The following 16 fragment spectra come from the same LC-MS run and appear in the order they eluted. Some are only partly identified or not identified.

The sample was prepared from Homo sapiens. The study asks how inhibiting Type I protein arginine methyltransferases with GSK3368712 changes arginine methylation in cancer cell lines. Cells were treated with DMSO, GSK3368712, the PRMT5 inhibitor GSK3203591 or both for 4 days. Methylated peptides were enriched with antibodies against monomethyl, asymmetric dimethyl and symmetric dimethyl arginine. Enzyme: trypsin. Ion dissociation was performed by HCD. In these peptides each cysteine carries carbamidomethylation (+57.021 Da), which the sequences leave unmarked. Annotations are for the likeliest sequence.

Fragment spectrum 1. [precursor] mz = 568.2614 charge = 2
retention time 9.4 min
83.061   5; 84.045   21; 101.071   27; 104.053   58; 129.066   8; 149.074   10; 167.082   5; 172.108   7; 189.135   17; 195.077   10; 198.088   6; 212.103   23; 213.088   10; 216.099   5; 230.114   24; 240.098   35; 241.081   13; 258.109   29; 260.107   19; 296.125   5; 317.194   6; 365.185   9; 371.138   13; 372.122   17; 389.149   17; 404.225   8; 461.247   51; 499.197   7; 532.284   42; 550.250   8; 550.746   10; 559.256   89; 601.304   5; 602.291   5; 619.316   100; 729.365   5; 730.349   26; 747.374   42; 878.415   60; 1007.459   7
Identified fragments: 189.135 [y1] | 317.194 [y2] | 404.225 [y3] | 461.247 [y4] | 532.284 [y5] | 619.316 [y6] | 747.374 [y7] | 878.415 [y8] | 1007.459 [y9] | 258.109 [b2] | 389.149 [b3] | 172.108 [y1-NH3] | 601.304 [y6-H2O] | 602.291 [y6-NH3] | 729.365 [y7-H2O] | 730.349 [y7-NH3] | 365.185 [y7-H2O^2] | 240.098 [b2-H2O] | 241.081 [b2-NH3] | 371.138 [b3-H2O] | 372.122 [b3-NH3] | 499.197 [b4-H2O] | 101.071 [a1] | 230.114 [a2] | 559.256 [parent-H2O^2] | 129.066 [int(AG)] | 198.088 [int(QS-H2O)] | 216.099 [int(QS)] | 260.107 [int(MQ)] | 84.045 [Imm-E-H2O] | 104.053 [Imm-M]
Likeliest peptide: QEMQSAGSQR[Methyl]
Certainty: 99%
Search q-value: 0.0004
Neutral mass: 1134.508 Da

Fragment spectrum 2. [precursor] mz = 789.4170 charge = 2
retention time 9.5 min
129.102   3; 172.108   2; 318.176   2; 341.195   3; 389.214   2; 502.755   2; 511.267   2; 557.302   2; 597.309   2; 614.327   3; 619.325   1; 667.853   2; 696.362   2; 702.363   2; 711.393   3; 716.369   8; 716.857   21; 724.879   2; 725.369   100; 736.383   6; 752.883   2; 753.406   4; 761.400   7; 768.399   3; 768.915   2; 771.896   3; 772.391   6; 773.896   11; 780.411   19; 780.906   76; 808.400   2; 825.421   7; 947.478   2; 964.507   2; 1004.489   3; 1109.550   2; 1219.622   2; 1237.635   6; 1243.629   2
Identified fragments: 318.176 [y3] | 389.214 [y4] | 557.302 [y6] | 614.327 [y7] | 825.421 [y9] | 1237.635 [y14] | 619.325 [y14^2] | 341.195 [b3] | 597.309 [b7] | 753.406 [b8] | 964.507 [b10] | 511.267 [b11^2] | 716.369 [b16^2] | 129.102 [y1-H2O] | 808.400 [y9-NH3] | 736.383 [b8-NH3] | 947.478 [b10-NH3] | 1004.489 [b11-NH3] | 502.755 [b11-NH3^2] | 1243.629 [b14-NH3] | 780.411 [parent-H2O^2] | 780.906 [parent-NH3^2]
Likeliest peptide: [Acetyl]-AGR[Methyl]GGAARPNGPAAGNK
Certainty: 99%
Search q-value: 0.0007
Neutral mass: 1576.819 Da

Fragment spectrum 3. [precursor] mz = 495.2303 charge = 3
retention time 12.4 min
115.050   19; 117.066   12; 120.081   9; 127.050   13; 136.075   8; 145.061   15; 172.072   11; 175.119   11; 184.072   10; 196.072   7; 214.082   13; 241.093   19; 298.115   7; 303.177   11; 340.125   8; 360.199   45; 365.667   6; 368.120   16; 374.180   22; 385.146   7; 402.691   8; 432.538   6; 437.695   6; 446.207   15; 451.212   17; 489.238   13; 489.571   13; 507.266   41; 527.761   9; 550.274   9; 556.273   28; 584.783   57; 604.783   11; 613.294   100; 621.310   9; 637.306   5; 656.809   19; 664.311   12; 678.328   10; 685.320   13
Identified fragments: 175.119 [y1] | 550.274 [y5] | 527.761 [y9^2] | 556.273 [y10^2] | 584.783 [y11^2] | 613.294 [y12^2] | 656.809 [y13^2] | 685.320 [y14^2] | 115.050 [b2] | 172.072 [b3] | 604.783 [y12-NH3^2] | 241.093 [b4-H2O] | 298.115 [b5-H2O] | 117.066 [int(GS-CO)] | 127.050 [int(GS-H2O)] | 145.061 [int(GS)] | 120.081 [Imm-F] | 136.075 [Imm-Y]
Likeliest peptide: GGGSGGGGNYR[Methyl]GGFNR
Certainty: 99%
Neutral mass: 1482.669 Da

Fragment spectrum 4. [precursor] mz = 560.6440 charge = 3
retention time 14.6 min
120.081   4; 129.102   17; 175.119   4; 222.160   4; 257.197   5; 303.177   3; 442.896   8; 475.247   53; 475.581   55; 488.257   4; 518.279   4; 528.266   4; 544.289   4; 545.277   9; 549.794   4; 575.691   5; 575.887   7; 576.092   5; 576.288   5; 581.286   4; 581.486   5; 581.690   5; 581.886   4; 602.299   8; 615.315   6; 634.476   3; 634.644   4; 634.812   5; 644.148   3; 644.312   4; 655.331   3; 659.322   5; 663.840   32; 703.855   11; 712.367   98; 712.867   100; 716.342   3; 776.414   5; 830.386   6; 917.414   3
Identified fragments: 175.119 [y1] | 549.794 [y10^2] | 615.315 [y11^2] | 663.840 [y12^2] | 442.896 [y12^3] | 712.367 [y13^2] | 475.247 [y13^3] | 776.414 [y14^2] | 257.197 [b2] | 129.102 [b2^2] | 655.331 [y12-NH3^2] | 703.855 [y13-NH3^2] | 475.581 [y13^3+i] | 712.867 [y13^2+i]
Likeliest peptide: KKPPMNSMR[Methyl]GGLPPR
Certainty: 90%
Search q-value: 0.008
Neutral mass: 1678.910 Da

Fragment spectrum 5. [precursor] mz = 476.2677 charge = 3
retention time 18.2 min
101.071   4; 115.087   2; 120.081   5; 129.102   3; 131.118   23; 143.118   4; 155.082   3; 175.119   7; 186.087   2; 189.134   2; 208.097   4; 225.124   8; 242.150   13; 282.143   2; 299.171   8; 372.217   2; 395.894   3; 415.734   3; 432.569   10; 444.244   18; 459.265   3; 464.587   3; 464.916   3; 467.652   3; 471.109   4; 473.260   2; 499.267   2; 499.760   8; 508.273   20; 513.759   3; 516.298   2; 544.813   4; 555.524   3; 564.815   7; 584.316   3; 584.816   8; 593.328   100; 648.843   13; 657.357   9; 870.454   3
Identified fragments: 175.119 [y1] | 459.265 [y5] | 372.217 [y8^2] | 415.734 [y9^2] | 444.244 [y10^2] | 508.273 [y11^2] | 564.815 [y12^2] | 593.328 [y13^2] | 657.357 [y14^2] | 242.150 [b2] | 299.171 [b3] | 870.454 [y10-NH3] | 499.267 [y11-H2O^2] | 499.760 [y11-NH3^2] | 584.316 [y13-H2O^2] | 584.816 [y13-NH3^2] | 648.843 [y14-NH3^2] | 225.124 [b2-NH3] | 282.143 [b3-NH3] | 186.087 [int(QG)] | 101.071 [Imm-Q]
Likeliest peptide: LQGLQGSGGR[Methyl]GGGLR
Certainty: 98%
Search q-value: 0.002
Neutral mass: 1425.781 Da

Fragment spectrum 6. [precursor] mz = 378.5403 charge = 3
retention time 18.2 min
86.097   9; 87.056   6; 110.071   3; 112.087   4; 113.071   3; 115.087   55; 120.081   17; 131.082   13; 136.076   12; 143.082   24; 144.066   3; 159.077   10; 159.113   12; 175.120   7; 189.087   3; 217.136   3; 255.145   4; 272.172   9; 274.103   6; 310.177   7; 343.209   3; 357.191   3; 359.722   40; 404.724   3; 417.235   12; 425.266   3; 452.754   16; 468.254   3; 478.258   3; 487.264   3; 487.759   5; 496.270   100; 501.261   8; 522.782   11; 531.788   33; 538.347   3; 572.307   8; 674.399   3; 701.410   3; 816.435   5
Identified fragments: 175.120 [y1] | 272.172 [y2] | 359.722 [y5^2] | 417.235 [y6^2] | 452.754 [y7^2] | 496.270 [y8^2] | 531.788 [y9^2] | 143.082 [b2] | 255.145 [y2-NH3] | 425.266 [y3-NH3] | 538.347 [y4-NH3] | 701.410 [y5-NH3] | 816.435 [y6-NH3] | 487.264 [y8-H2O^2] | 487.759 [y8-NH3^2] | 522.782 [y9-H2O^2] | 115.087 [a2] | 131.082 [int(AS-CO)] | 159.077 [int(AS)] | 274.103 [int(SAD)] | 86.097 [Imm-L/I] | 112.087 [Imm-R-NH3] | 136.076 [Imm-Y]
Likeliest peptide: AASADYLR[Methyl]PR
Certainty: 99%
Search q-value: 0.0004
Neutral mass: 1132.599 Da

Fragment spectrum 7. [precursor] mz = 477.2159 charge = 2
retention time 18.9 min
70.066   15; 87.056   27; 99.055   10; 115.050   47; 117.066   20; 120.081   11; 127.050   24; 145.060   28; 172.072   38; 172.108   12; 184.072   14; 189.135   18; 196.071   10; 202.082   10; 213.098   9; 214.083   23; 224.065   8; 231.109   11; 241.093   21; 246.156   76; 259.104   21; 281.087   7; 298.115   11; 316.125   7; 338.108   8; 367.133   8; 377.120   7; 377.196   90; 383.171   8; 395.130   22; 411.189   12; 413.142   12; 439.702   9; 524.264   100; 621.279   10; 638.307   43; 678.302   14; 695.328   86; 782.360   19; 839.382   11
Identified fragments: 189.135 [y1] | 246.156 [y2] | 377.196 [y3] | 524.264 [y4] | 638.307 [y5] | 695.328 [y6] | 782.360 [y7] | 839.382 [y8] | 115.050 [b2] | 172.072 [b3] | 259.104 [b4] | 316.125 [b5] | 172.108 [y1-NH3] | 621.279 [y5-NH3] | 678.302 [y6-NH3] | 383.171 [y7-NH3^2] | 411.189 [y8-H2O^2] | 439.702 [y9-H2O^2] | 241.093 [b4-H2O] | 298.115 [b5-H2O] | 413.142 [b6-NH3] | 87.056 [a2] | 231.109 [a4] | 117.066 [int(GS-CO)] | 127.050 [int(GS-H2O)] | 145.060 [int(GS)] | 184.072 [int(GGS-H2O)] | 202.082 [int(GGS)] | 120.081 [Imm-F]
Likeliest peptide: GGGSGNFMGR[Methyl]
Certainty: 99%
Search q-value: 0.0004
Neutral mass: 952.417 Da

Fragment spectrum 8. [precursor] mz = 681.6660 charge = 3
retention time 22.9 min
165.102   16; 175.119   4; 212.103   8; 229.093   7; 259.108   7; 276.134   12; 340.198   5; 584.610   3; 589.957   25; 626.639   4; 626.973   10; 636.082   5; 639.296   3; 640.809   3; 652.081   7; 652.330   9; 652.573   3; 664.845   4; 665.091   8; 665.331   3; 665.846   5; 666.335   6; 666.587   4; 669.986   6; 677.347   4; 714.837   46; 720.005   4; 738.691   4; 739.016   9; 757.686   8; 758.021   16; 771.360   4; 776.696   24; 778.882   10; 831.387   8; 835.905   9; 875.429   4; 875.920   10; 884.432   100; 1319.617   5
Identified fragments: 175.119 [y1] | 677.347 [y5] | 714.837 [y11^2] | 778.882 [y12^2] | 835.905 [y13^2] | 589.957 [y14^3] | 276.134 [b2] | 165.102 [y3-H2O^2] | 259.108 [b2-NH3] | 212.103 [int(PN)] | 340.198 [int(PNK)]
Likeliest peptide: FQPNKPFYTQDR[Methyl]CATR
Certainty: 90%
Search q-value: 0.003
Neutral mass: 2041.976 Da

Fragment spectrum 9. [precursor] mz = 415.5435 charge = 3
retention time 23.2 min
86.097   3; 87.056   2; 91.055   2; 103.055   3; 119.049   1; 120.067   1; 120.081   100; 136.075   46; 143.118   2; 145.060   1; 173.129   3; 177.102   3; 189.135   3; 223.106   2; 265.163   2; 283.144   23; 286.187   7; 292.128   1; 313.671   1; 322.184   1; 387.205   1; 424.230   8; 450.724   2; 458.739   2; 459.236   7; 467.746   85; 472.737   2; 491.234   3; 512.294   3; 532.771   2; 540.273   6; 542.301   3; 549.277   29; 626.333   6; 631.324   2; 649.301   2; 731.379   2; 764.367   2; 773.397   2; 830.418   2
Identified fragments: 189.135 [y1] | 286.187 [y2] | 265.163 [y4^2] | 322.184 [y5^2] | 424.230 [y7^2] | 467.746 [y8^2] | 549.277 [y9^2] | 512.294 [y4-NH3] | 626.333 [y5-NH3] | 313.671 [y5-NH3^2] | 773.397 [y6-NH3] | 387.205 [y6-NH3^2] | 830.418 [y7-NH3] | 458.739 [y8-H2O^2] | 459.236 [y8-NH3^2] | 540.273 [y9-H2O^2] | 283.144 [a2] | 145.060 [int(SG)] | 292.128 [int(SGF)] | 87.056 [Imm-N] | 120.081 [Imm-F] | 136.075 [Imm-Y]
Likeliest peptide: FYSGFNSRPR[Methyl]
Certainty: 98%
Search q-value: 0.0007
Neutral mass: 1243.609 Da

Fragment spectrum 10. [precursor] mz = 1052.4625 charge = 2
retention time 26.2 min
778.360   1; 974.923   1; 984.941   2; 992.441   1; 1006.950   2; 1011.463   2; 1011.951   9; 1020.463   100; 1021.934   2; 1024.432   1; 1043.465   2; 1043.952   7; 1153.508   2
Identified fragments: 778.360 [y9] | 1153.508 [y13] | 1020.463 [parent-CH4SO^2] | 1043.465 [parent-H2O^2] | 1043.952 [parent-NH3^2]
Likeliest peptide: GGGSGNFM[Oxidation]GR[Methyl]GGNFGGGGGNFGR
Certainty: 60%
Neutral mass: 2102.910 Da

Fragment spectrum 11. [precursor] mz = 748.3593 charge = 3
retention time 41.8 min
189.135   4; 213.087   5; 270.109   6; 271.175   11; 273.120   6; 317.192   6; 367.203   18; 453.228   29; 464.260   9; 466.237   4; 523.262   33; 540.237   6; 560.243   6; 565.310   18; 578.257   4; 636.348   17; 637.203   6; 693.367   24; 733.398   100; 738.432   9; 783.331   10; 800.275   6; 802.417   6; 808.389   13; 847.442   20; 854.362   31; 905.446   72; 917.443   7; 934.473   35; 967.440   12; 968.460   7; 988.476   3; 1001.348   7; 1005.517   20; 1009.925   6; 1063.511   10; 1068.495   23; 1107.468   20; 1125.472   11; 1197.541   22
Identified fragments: 189.135 [y1] | 317.192 [y2] | 464.260 [y3] | 565.310 [y4] | 636.348 [y5] | 733.398 [y6] | 367.203 [y6^2] | 847.442 [y7] | 934.473 [y8] | 1005.517 [y9] | 273.120 [b4] | 578.257 [b7] | 1125.472 [b13] | 917.443 [y8-NH3] | 988.476 [y9-NH3] | 560.243 [b7-H2O] | 1107.468 [b13-H2O]
Likeliest peptide: GAGSSAFSQSSGTLASNPATFQR[Methyl]
Certainty: 99%
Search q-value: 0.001
Neutral mass: 2242.056 Da

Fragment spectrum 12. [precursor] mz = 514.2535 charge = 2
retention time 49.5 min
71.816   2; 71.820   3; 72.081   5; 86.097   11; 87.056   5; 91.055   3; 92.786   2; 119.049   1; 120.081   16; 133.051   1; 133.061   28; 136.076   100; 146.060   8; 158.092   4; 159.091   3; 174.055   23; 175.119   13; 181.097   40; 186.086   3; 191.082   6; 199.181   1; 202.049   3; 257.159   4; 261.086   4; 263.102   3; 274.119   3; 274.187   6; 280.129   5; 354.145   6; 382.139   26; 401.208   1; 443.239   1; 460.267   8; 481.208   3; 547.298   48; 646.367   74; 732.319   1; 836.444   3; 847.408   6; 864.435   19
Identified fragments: 175.119 [y1] | 646.367 [y5] | 864.435 [y7] | 382.139 [b3] | 158.092 [y1-NH3] | 847.408 [y7-NH3] | 354.145 [a3] | 86.097 [Imm-L/I] | 136.076 [Imm-Y]
Likeliest peptide: YMSIRSDR
Certainty: 60%
Neutral mass: 1026.492 Da

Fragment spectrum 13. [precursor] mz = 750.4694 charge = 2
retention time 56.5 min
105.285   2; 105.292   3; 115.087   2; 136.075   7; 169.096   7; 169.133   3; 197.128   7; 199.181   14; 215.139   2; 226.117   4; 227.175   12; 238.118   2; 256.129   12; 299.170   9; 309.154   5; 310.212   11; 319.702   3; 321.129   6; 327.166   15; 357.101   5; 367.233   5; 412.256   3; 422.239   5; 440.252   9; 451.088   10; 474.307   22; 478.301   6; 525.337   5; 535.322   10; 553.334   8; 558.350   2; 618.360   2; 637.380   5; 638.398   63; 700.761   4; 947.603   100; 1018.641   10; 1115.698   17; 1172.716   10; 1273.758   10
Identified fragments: 638.398 [y6] | 947.603 [y9] | 474.307 [y9^2] | 1018.641 [y10] | 1115.698 [y11] | 558.350 [y11^2] | 1172.716 [y12] | 1273.758 [y13] | 637.380 [y13^2] | 227.175 [b2] | 553.334 [b6] | 310.212 [b3-H2O] | 367.233 [b4-H2O] | 535.322 [b6-H2O] | 199.181 [a2] | 525.337 [a6] | 169.096 [int(PA)] | 169.133 [int(PV-CO)] | 197.128 [int(PV)] | 215.139 [int(IT)] | 226.117 [int(GPA)] | 238.118 [int(TGP-H2O)] | 256.129 [int(TGP)] | 327.166 [int(TGPA)] | 478.301 [int(PAPVL)]
Likeliest peptide: IITGPAPVLPPAALR[Methyl]
Certainty: 90%
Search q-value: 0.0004
Neutral mass: 1498.924 Da

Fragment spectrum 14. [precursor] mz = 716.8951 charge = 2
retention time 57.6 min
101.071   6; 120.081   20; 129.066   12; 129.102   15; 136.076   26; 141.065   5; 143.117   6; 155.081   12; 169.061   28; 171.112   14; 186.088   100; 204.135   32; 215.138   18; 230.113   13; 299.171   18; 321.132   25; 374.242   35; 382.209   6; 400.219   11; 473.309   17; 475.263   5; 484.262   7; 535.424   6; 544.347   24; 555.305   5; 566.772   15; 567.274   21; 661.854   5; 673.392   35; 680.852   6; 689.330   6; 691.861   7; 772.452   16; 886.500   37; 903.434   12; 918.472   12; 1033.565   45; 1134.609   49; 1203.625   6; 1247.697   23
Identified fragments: 204.135 [y2] | 374.242 [y4] | 473.309 [y5] | 544.347 [y6] | 673.392 [y7] | 772.452 [y8] | 886.500 [y9] | 1033.565 [y10] | 1134.609 [y11] | 1247.697 [y12] | 186.088 [b2] | 299.171 [b3] | 400.219 [b4] | 129.102 [y1-H2O] | 169.061 [b2-NH3] | 382.209 [b4-H2O] | 143.117 [int(AV-CO)] | 171.112 [int(AV)] | 215.138 [int(LT)] | 101.071 [Imm-Q] | 120.081 [Imm-F]
Likeliest peptide: GQLTFNVEAVGIGK
Certainty: 99%
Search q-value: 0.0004
Neutral mass: 1431.776 Da

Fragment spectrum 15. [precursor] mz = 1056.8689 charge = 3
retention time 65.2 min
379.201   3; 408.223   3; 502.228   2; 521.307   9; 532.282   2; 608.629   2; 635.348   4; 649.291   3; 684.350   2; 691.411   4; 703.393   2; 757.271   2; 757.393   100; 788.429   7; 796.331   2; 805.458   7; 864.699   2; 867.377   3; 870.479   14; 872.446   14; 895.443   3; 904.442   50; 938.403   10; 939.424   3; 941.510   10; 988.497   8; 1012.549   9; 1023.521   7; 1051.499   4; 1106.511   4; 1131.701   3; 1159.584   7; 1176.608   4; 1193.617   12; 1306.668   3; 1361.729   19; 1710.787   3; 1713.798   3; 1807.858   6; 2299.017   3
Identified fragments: 532.282 [y4] | 757.393 [y6] | 379.201 [y6^2] | 870.479 [y7] | 941.510 [y8] | 1012.549 [y9] | 1159.584 [y10] | 1306.668 [y11] | 1807.858 [y16] | 904.442 [y16^2] | 988.497 [y18^2] | 691.411 [b7] | 805.458 [b8] | 1193.617 [b11] | 1361.729 [b13] | 872.446 [y16-CH4SO^2] | 895.443 [y16-H2O^2] | 788.429 [b8-NH3] | 1176.608 [b11-NH3] | 408.223 [int(VPNP)] | 502.228 [int(PPSGY)] | 521.307 [int(PNPVI)] | 635.348 [int(PNPVIN)]
Likeliest peptide: AVPNPVINPYQPAPPSGYFM[Oxidation]AAIPQTQNR[Methyl]
Certainty: 90%
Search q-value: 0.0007
Neutral mass: 3167.585 Da

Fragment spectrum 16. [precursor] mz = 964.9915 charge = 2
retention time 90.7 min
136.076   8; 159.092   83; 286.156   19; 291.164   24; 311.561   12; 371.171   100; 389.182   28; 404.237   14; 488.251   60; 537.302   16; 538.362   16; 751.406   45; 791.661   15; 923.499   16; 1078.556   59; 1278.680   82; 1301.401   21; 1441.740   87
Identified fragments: 291.164 [y3] | 751.406 [y7] | 1078.556 [y10] | 1278.680 [y12] | 1441.740 [y13] | 389.182 [b3] | 488.251 [b4] | 371.171 [b3-H2O] | 286.156 [int(WV)] | 136.076 [Imm-Y] | 159.092 [Imm-W]
Likeliest peptide: TTWVYSINNVLM[Oxidation]SLSGK
Certainty: 90%
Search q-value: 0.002
Neutral mass: 1927.968 Da